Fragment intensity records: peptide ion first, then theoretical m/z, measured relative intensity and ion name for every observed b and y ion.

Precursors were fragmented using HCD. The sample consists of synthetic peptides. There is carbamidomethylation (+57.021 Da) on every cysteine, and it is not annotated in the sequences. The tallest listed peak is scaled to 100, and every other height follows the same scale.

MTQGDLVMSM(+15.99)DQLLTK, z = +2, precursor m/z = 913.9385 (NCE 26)
147.113=5 [y1]
233.095=4 [b2]
248.160=21 [y2]
361.154=4 [b3]
361.245=16 [y3]
418.175=5 [b4]
474.329=9 [y4]
533.202=18 [b5]
602.387=10 [y5]
646.286=15 [b6]
745.355=19 [b7]
797.894=12 [y14++]
848.418=10 [y15++]
864.450=10 [y7]
876.395=10 [b8]
951.482=49 [y8]
1082.522=100 [y9]
1181.590=52 [y10]
1294.675=19 [y11]
1409.701=8 [y12]
1466.723=22 [y13]

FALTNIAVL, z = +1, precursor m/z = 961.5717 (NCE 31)
219.113=63 [b2]
231.170=9 [y2]
332.197=68 [b3]
433.245=38 [b4]
547.287=93 [b5]
660.372=100 [b6]
731.409=61 [b7]
830.477=17 [b8]

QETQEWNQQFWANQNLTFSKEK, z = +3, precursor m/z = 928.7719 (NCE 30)
147.113=23 [y1]
258.108=73 [b2]
276.155=14 [y2]
359.156=32 [b3]
491.282=58 [y4]
604.817=25 [y10++]
638.351=72 [y5]
640.336=26 [y11++]
739.398=95 [y6]
934.968=19 [y15++]
966.525=60 [y8]
991.990=51 [y16++]
1085.029=28 [y17++]
1094.584=49 [y9]
1149.551=29 [y18++]
1208.627=87 [y10]
1279.664=100 [y11]
1465.743=67 [y12]

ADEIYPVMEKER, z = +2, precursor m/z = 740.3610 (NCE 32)
175.119=9 [y1]
187.071=22 [b2]
304.162=1 [y2]
316.114=57 [b3]
429.198=16 [b4]
432.257=5 [y3]
444.734=17 [y7++]
526.266=13 [y8++]
561.299=5 [y4]
592.261=1 [b5]
647.329=1 [y10++]
692.340=10 [y5]
791.408=6 [y6]
888.461=100 [y7]
1051.524=42 [y8]
1164.608=7 [y9]
1293.651=2 [y10]

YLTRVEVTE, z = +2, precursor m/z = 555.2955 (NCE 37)
148.060=44 [y1]
249.108=42 [y2]
277.155=7 [b2]
381.711=2 [b6++]
534.303=11 [b4]
633.372=5 [b5]
732.389=3 [y6]
762.414=100 [b6]
833.436=48 [y7]
861.483=29 [b7]
946.520=12 [y8]
962.531=6 [b8]

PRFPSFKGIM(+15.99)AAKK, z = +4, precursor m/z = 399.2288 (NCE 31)
147.113=67 [y1]
173.626=3 [y3++]
201.118=21 [b3++]
209.145=5 [y4++]
249.645=6 [b4++]
254.161=94 [b2]
275.208=25 [y2]
282.662=7 [y5++]
293.161=22 [b5++]
337.200=6 [y9+++]
344.199=4 [b9+++]
346.245=23 [y3]
367.715=16 [y7++]
393.211=6 [b10+++]
398.562=4 [y11+++]
401.230=100 [b3]
417.282=52 [y4]
430.742=9 [b7++]
431.763=39 [y8++]
459.253=38 [b8++]
499.618=9 [y13+++]
505.297=20 [y9++]
515.795=28 [b9++]
548.813=26 [y10++]
564.317=18 [y5]
585.314=39 [b5]
589.313=6 [b10++]
597.339=8 [y11++]
624.832=5 [b11++]
732.383=24 [b6]
734.423=31 [y7]
862.518=6 [y8]
917.499=3 [b8]